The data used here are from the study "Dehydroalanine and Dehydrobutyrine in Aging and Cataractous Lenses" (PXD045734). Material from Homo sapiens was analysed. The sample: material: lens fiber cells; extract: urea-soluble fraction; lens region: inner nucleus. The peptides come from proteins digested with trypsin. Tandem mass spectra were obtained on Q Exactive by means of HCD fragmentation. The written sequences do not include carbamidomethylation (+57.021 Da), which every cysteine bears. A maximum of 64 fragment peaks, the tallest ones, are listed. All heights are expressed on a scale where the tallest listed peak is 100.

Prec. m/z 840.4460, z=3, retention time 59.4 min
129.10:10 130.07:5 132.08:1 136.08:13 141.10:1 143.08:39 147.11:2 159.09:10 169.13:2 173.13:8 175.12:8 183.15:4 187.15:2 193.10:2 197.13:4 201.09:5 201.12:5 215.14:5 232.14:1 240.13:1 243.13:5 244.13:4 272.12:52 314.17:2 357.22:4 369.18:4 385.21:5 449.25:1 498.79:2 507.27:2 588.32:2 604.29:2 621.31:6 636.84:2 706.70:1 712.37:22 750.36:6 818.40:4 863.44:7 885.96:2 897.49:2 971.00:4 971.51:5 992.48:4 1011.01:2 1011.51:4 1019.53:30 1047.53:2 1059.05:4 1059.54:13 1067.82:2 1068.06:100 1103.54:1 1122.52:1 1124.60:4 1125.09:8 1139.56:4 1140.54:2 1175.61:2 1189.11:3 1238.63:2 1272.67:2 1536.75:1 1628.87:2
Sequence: AAELPPGNYRLVVFELENFQGR
Certainty: high, 99%
Next best: none
Calculated monoisotopic mass: 2518.2969 Da | Intensity explained: 76% | Backbone bonds with an ion: 14 of 21 | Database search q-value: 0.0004 | Protein: Beta-crystallin B1 (CRYBB1, P53674) | Location: 51-72 | Precursor neutral mass: 2518.316 Da | Residues whose order the peaks leave open: G7-V12, F19-Q20
Peak annotations:
  1068.06 y18 2+
  272.12 b3
  143.08 b2
  1019.53 y17 2+
  1059.54 y18-NH3 2+
  136.08 Y immonium
  175.12 y1
  1125.09 y19 2+ M+1
  863.44 y7
  750.36 y6
  621.31 y5
  243.13 int(EL)
  971.51 y16 2+ M+1
  215.14 int(EL-CO)
  385.21 b4
  201.09 int(AE)
  1059.05 y18-H2O 2+
  244.13 a3
  1124.60 y19 2+
  357.22 a4
  1011.51 y17-NH3 2+ M+1
  1139.56 y9
  992.48 y8
  971.00 y16 2+
  1189.11 y20 2+
  507.27 y4
  1238.63 y10
  1011.01 y17-NH3 2+
  314.17 int(AEL)
  604.29 y5-NH3
  232.14 y2
  1122.52 y9-NH3